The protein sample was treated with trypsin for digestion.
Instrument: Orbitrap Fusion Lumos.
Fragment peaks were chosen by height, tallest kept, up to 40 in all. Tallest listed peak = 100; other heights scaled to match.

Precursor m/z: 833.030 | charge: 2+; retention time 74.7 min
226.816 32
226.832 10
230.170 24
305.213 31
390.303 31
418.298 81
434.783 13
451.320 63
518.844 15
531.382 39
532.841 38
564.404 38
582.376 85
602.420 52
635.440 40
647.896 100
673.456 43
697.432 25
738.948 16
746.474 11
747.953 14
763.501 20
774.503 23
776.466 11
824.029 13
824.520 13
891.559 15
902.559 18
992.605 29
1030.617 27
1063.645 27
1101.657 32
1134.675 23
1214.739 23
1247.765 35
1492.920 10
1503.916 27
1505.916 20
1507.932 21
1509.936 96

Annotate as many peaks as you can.
451.320 is y(1) +K(+304.21) | 564.404 is y(2) +L | 635.440 is y(3) +A | 763.501 is y(4) +Q | 891.559 is y(5) +Q | 992.605 is y(6) +T | 1063.645 is y(7) +A | 1134.675 is y(8) +A | 1247.765 is y(9) +L | 418.298 is b(1) +(+304.21)-I | 531.382 is b(2) +L | 602.420 is b(3) +A | 673.456 is b(4) +A | 774.503 is b(5) +T | 902.559 is b(6) +Q | 1030.617 is b(7) +Q | 1101.657 is b(8) +A | 1214.739 is b(9) +L | 746.474 is y(4)-NH3 | 390.303 is a(1) | 824.029 is precursor-H2O++ | 824.520 is precursor-NH3++ | 305.213 is intact tag

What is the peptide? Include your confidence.
(+304.21)-ILAATQQALK(+304.21), 99%